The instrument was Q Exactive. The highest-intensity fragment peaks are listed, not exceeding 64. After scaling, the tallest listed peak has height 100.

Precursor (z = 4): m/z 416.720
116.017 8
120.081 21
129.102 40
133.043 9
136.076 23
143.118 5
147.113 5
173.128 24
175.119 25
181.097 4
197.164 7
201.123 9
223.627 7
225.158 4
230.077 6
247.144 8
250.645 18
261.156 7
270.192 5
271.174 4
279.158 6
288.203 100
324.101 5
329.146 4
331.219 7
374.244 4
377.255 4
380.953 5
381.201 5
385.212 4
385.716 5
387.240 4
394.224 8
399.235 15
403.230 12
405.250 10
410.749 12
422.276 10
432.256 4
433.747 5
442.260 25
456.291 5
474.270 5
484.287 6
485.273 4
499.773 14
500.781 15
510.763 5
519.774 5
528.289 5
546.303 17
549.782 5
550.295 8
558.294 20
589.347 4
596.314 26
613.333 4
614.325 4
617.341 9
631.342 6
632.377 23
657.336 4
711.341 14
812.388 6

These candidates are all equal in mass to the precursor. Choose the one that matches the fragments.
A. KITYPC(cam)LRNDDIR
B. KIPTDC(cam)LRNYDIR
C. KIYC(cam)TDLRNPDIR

Best fit: C
How many b and y ions match? 4 for A, 5 for B and 10 for C.

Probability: 0.99
Identified fragments: y2 (288.203), y5-18 (596.314), y7^2 (442.260), y1 (175.119), imm(Y) (136.076), y4^2 (250.645), y8^2 (499.773), y3 (403.230), b3 (405.250), imm(C(cam)) (133.043), y9^2 (550.295), int. YC(cam) (324.101), y2-18 (270.192), y6^2 (385.716), y7-17^2 (433.747), b2-17 (225.158), y5 (614.325), y2-17 (271.174), b3-18 (387.240), a3 (377.255)